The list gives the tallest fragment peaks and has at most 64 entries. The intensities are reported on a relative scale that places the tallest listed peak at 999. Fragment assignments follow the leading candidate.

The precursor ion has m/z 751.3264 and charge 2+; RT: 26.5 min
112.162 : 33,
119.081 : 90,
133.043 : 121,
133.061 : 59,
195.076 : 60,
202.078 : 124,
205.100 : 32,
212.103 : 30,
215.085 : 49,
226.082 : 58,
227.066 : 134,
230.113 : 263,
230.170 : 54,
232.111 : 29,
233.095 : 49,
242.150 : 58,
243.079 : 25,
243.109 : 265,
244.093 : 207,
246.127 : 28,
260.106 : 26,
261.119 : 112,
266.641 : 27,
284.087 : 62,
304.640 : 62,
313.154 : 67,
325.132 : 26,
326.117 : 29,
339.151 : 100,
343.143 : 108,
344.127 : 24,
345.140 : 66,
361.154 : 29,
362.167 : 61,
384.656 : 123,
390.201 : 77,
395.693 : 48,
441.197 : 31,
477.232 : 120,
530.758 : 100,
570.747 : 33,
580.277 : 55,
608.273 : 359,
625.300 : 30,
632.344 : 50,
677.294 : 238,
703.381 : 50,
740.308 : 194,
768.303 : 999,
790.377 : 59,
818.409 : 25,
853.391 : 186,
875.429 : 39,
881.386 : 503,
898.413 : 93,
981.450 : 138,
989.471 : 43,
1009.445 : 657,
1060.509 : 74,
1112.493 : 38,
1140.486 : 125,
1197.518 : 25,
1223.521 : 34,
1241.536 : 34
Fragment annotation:
y1 +N: 133.061
y2 +Q: 261.119
y3 +T: 362.167
b1 +[TMT6plex]-C[Carbamidomethyl]: 390.201
b2 +S: 477.232
b3 +M: 608.273
b4 +C[Carbamidomethyl]: 768.303
b5 +I: 881.386
b6 +Q: 1009.445
b7 +M: 1140.486
b8 +T: 1241.536
y2-H2O: 243.109
y2-NH3: 244.093
y3-NH3: 345.140
b8-H2O: 1223.521
a3: 580.277
a4: 740.308
a5: 853.391
a6: 981.450
a7: 1112.493
MT-CO internal: 205.100
TQ-H2O internal: 212.103
MT-H2O internal: 215.085
TQ internal: 230.113
QM-CO internal: 232.111
MT internal: 233.095
IQ internal: 242.150
QM internal: 260.106
QMT-H2O internal: 343.143
QMT internal: 361.154
imm(C(cam)): 133.043
cleaved tag: 230.170
Match: [TMT6plex]-C[Carbamidomethyl]SMC[Carbamidomethyl]IQMTQN
Assignment confidence: 0.99
Molecular formula: C55[13C]4H101N16[15N]O20S4 | Mass error: -0.9 ppm | Matched intensity: 72% | Backbone bonds with an ion: 9 of 9 | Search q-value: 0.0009 | Precursor neutral mass: 1500.638 Da | Specificity: one end was not made by the enzyme | Residues whose order the peaks leave open: none

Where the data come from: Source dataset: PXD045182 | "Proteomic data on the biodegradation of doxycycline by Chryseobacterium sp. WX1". The analysed material came from Chryseobacterium sp. P567. Conditions of this sample: strain: WX1; material: cells; time: 24 h; medium: doxycycline degradation medium. Cleavage enzyme: trypsin. Spectra were recorded on Orbitrap Exploris 480 using HCD fragmentation.